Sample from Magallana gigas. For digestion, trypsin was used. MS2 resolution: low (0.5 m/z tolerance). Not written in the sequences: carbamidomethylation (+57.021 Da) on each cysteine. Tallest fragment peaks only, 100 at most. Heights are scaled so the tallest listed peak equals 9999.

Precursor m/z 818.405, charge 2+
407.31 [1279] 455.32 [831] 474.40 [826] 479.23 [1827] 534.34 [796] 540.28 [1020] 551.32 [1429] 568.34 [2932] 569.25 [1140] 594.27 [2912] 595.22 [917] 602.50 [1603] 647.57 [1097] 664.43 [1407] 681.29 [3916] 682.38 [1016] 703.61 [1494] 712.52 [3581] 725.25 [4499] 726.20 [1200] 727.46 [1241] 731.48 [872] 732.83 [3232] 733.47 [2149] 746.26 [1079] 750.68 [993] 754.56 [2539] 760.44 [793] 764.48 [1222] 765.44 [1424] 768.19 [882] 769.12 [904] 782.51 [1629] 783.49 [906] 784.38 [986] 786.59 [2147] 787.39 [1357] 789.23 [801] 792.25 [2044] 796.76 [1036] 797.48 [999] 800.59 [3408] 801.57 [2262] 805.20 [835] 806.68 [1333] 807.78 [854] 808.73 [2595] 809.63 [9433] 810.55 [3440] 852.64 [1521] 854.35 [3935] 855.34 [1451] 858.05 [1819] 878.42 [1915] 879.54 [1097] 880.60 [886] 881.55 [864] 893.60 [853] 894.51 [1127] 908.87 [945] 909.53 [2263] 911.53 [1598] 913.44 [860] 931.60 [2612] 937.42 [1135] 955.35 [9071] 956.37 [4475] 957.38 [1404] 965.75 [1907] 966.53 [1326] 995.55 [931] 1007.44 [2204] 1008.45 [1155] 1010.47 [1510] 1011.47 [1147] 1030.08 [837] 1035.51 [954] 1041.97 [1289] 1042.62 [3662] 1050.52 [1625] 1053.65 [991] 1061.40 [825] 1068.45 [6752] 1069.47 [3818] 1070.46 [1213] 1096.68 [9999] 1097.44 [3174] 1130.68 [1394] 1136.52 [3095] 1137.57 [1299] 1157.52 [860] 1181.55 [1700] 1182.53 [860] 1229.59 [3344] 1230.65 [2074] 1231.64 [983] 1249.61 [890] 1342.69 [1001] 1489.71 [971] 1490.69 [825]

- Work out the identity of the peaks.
  455.32 = b4 | 479.23 = y5 | 540.28 = a5 | 551.32 = b5-NH3 | 568.34 = b5 | 569.25 = b5 M+1 | 594.27 = y6 | 595.22 = y6 M+1 | 664.43 = b6-NH3 | 681.29 = b6 | 682.38 = b6 M+1 | 712.52 = y13(2+) | 725.25 = y7 | 726.20 = y7 M+1 | 764.48 = b7-H2O | 765.44 = b7-NH3 | 782.51 = b7 | 783.49 = b7 M+1 | 809.63 = precursor-H2O(2+) | 854.35 = y8 | 855.34 = y8 M+1 | 894.51 = b8-NH3 | 911.53 = b8 | 955.35 = y9 | 956.37 = y9 M+1 | 1042.62 = b9 | 1068.45 = y10 | 1069.47 = y10 M+1 | 1157.52 = b10 | 1181.55 = y11 | 1182.53 = y11 M+1 | 1489.71 = b14 | 1490.69 = b14 M+1

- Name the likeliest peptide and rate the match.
  VINQLLTEMDGM(ox)GAK
Estimated probability: 0.99

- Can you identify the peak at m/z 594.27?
  m/z 594.27: y6, the last 6 residues (DGMGAK), charge 1+.

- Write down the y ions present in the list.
  y5, y6, y7, y8, y9, y10, y11 and y13.

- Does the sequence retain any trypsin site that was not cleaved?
  None.

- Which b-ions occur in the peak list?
  b4, b5, b6, b7, b8, b9, b10 and b14.